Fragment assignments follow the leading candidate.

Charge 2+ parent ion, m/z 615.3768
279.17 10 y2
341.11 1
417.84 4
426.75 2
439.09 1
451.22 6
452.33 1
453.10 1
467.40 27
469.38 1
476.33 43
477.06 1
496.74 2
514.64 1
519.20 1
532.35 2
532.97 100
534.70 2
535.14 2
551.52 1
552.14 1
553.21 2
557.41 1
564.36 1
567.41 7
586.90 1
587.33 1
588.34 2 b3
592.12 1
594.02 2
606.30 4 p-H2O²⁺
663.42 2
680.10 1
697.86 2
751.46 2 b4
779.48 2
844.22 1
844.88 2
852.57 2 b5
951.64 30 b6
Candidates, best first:
1. [TMTpro]-LGIYTVLF, probability 80%
2. none of these, probability 20%

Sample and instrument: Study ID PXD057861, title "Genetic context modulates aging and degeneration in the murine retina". Biological source: Mus musculus. Conditions of this sample: material: retina; mixed conditions: nine mouse strains at 4, 12 and 18 months, both sexes, plus pooled carrier channel. The digest was prepared with trypsin. Mass spectrometer: Orbitrap Eclipse. Fragmentation method: CID. Fragment tolerance: 0.5 m/z.